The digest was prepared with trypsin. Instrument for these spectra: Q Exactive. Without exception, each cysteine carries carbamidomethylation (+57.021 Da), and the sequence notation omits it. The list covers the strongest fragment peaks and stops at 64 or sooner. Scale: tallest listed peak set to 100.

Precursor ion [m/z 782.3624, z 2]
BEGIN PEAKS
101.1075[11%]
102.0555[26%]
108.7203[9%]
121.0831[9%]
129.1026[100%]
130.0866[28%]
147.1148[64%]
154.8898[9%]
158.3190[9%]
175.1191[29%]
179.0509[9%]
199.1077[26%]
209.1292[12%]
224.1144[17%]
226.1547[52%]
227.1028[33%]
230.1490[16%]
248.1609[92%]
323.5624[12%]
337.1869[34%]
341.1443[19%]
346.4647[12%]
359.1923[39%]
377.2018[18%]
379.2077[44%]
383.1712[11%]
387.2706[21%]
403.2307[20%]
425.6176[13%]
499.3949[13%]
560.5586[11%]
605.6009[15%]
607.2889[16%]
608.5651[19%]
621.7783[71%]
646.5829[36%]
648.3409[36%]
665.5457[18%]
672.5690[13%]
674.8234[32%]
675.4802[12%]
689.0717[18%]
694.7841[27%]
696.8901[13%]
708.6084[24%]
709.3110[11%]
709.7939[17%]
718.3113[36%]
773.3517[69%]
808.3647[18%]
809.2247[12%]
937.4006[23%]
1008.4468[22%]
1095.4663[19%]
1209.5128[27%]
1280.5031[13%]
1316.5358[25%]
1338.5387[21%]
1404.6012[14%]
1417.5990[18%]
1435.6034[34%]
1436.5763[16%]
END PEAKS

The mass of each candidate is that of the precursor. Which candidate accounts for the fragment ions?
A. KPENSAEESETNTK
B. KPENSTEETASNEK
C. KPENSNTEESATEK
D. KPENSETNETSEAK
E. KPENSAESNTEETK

KPENSAESNTEETK, listed as E. Matched b and y ions: 13 for A, 9 for B, 10 for C, 9 for D and 15 for E.

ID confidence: firm
Peak labels:
147.1148  y1
248.1609  y2
377.2018  y3
607.2889  y5
808.3647  y7
937.4006  y8
1008.4468  y9
1095.4663  y10
1209.5128  y11
1435.6034  y13
718.3113  y13++
226.1547  b2
1316.5358  b12
1417.5990  b13
709.3110  b13++
129.1026  y1-H2O
130.0866  y1-NH3
230.1490  y2-H2O
359.1923  y3-H2O
709.7939  y13-NH3++
209.1292  b2-NH3
337.1869  b3-H2O
101.1075  a1
773.3517  parent-H2O++
199.1077  internal PE-CO
227.1028  internal PE
341.1443  internal PEN
102.0555  E immonium